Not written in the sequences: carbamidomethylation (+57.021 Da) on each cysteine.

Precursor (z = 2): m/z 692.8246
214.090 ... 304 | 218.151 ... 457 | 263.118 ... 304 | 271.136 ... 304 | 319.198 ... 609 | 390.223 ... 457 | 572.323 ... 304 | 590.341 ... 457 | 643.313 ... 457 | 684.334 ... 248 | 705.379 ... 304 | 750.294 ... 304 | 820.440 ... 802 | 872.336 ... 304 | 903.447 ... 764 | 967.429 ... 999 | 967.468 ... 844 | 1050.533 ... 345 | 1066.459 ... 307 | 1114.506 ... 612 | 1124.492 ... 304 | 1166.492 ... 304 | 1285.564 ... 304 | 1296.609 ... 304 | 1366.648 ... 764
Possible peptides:
1. VGNFM[+15.9949]DDSAITAK 99%
Modified residues: oxidation on M5
Formula: C58H93N15O22S
Precursor error: +0.4 ppm
Explained intensity: 38%
Cleavages seen: 7 of 12
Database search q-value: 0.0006
Source protein: Osmotically-inducible protein Y (osmY, P0AFH8)
Species: Escherichia coli
Observed mass: 1383.635 Da
Stretches of unproven order: G2-N3, M5-D6, S8-I10, A12-K13
Fragment assignments:
mz,ion
218.151,y2
271.136,b3
319.198,y3
590.341,y6
705.379,y7
967.429,y9
1066.459,b10
1114.506,y10
1285.564,y12

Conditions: Species: Escherichia coli. Experimental condition: extract: phosphopeptide enrichment. For digestion, trypsin was used. Mass spectrometer: TripleTOF 5600.